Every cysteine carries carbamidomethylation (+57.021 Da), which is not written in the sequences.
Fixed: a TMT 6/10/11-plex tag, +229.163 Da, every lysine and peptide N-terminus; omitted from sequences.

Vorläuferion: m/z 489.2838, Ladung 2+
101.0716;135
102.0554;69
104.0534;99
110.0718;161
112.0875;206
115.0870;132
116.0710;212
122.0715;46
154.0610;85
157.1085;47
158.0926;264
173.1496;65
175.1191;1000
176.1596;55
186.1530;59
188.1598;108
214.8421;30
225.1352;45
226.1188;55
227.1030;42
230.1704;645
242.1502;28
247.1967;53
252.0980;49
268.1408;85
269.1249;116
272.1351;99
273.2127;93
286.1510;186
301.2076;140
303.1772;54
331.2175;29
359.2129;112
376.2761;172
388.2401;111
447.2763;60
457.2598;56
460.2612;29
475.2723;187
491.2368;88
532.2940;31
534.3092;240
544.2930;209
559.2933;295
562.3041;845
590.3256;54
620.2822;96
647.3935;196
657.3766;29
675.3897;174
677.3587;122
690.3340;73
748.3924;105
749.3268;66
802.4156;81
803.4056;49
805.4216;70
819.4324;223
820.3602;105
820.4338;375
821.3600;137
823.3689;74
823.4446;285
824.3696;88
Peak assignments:
  175.1191 y1 +R
  303.1772 y2 +Q
  590.3256 y5 +SSL
  677.3587 y6 +S
  301.2076 b1 +A
  388.2401 b2 +S
  475.2723 b3 +S
  562.3041 b4 +S
  675.3897 b5 +L
  157.1085 y1-H2O
  158.0926 y1-NH3
  286.1510 y2-NH3
  457.2598 b3-H2O
  544.2930 b4-H2O
  657.3766 b5-H2O
  273.2127 a1
  447.2763 a3
  534.3092 a4
  647.3935 a5
  101.0716 imm Q
  112.0875 imm R-NH3
  230.1704 tag ion
Rank 1: ASSSLQR (high); ASSSIQR (very low)
PTMs: only the fixed ones
Formula: C37[13C]4H73N12[15N]O14
Explained intensity: 54%
Cleavages seen: 6 of 6
Order not fixed by the main ion series: none

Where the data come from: Sampled organism(s): Mus musculus. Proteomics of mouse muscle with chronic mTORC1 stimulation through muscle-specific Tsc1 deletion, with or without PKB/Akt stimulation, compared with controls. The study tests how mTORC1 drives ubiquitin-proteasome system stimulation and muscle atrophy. Protein digestion was performed with trypsin. Instrument for these spectra: Q Exactive HF.